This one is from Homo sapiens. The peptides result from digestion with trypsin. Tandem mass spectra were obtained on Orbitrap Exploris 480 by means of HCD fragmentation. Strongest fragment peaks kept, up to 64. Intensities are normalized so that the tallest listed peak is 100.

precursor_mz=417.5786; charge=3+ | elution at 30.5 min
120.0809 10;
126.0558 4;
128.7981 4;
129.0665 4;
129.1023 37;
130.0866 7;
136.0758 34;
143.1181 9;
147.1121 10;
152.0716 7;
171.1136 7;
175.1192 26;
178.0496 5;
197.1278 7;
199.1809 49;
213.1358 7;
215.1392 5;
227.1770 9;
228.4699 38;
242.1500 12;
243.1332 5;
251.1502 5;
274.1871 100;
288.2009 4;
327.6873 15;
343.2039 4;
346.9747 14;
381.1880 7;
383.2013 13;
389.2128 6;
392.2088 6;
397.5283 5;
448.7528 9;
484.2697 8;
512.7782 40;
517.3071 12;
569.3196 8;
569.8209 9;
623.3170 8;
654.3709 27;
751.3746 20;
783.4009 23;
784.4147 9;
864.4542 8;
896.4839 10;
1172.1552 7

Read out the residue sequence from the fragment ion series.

Precursor m/z = 417.5786, charge = 3+, neutral mass = 1249.714 Da.

y series read C-terminus first; origin at water plus a proton (19.018):
y1 175.1192: +156.1014 = R
y2 274.1871: +99.0679 = V
y3 389.2128: +115.0257 = D
y4 517.3071: +128.0943 = K
y5 654.3709: +137.0638 = H
y6 783.4009: +129.0300 = E
y7 896.4839: +113.0830 = L/I
Intact peptide (MH+) less the final y ion: 354.24 = a gap that this step does not resolve

Sequence with mass gaps: [354.24 Da]LEHKDVR. L stands for leucine or isoleucine, which have the same mass.

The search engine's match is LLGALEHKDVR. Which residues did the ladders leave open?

354.24 Da is LLGA, whose residues add up to 354.227.
The whole peptide comes to 1249.714 Da, against 1249.714 measured.

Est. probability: 0.99
Explained peaks: 129.0665 = internal-GA | 143.1181 = internal-LG-CO | 171.1136 = internal-LG | 175.1192 = y1 | 199.1809 = a2 | 215.1392 = internal-LE-CO | 227.1770 = b2 | 242.1500 = internal-LGA | 243.1332 = internal-LE | 274.1871 = y2 | 327.6873 = y5^2 | 381.1880 = internal-HKD | 383.2013 = y6-H2O^2 | 389.2128 = y3 | 392.2088 = y6^2 | 448.7528 = y7^2 | 484.2697 = y8^2 | 512.7782 = y9^2 | 517.3071 = y4 | 569.3196 = y10^2 | 569.8209 = y10^2 13C | 654.3709 = y5 | 783.4009 = y6 | 896.4839 = y7